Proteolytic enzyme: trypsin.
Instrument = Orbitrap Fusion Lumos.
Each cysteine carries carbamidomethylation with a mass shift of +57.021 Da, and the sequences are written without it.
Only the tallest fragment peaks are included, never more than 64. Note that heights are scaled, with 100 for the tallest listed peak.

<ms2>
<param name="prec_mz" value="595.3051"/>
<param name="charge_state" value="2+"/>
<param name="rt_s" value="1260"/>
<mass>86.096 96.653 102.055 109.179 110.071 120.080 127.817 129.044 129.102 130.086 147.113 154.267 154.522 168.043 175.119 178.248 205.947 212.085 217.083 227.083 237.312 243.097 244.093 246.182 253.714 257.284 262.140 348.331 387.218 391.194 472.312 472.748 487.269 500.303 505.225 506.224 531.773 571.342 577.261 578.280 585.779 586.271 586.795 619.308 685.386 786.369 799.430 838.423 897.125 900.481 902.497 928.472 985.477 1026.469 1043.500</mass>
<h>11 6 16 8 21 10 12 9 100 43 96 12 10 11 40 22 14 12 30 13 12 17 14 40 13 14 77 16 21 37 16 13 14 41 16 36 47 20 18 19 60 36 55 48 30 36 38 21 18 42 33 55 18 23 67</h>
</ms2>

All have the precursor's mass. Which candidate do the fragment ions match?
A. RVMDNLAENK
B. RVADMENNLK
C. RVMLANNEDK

C fits best. Matches among the b and y ions: 3 for A, 2 for B and 10 for C.

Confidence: 0.99
Peaks accounted for: imm(L/I) 86.096 | imm(E) 102.055 | y1-H2O 129.102 | y1-NH3 130.086 | y1 147.113 | y2 262.140 | b3 387.218 | a4 472.312 | b4 500.303 | y4 505.225 | b5 571.342 | precursor-NH3++ 586.795 | b6 685.386 | y7-NH3 786.369 | b7 799.430 | a8 900.481 | b8 928.472 | b9-NH3 1026.469 | b9 1043.500